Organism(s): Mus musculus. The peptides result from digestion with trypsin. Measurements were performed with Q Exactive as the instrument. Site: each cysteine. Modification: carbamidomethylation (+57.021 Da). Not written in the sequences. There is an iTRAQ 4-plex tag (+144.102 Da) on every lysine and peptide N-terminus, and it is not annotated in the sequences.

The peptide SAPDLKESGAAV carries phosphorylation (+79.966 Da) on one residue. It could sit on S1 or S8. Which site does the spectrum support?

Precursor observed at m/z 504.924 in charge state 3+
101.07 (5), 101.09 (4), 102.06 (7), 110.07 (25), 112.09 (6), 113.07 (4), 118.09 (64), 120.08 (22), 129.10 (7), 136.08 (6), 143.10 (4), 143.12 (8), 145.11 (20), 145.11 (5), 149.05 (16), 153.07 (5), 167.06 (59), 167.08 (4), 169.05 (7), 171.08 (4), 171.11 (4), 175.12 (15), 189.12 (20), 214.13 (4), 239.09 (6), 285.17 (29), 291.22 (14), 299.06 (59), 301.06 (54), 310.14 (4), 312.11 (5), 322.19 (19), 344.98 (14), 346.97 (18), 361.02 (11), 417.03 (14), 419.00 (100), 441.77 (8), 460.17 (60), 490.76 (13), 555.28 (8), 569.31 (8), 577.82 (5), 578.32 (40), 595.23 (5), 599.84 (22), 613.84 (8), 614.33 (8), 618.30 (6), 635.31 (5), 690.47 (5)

Answer: S1 (S(ph)APDLKESGAAV). There is a fit between b1 at 312.11, b7^2 at 555.28 and b4 at 595.23 and S1, and none between b1 at 312.11, b7^2 at 555.28 and b4 at 595.23 and S8.

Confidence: very strong
Matched peaks:
102.06 → imm(E)
118.09 → y1
145.11 → whole tag
171.11 → y2-H2O
189.12 → y2
285.17 → b2-H3PO4
312.11 → b1
441.77 → b6-H3PO4^2
490.76 → b6^2
555.28 → b7^2
578.32 → b9-H3PO4^2
595.23 → b4
613.84 → b10-H3PO4^2
614.33 → b10-H3PO4^2 iso1
618.30 → b9-H2O^2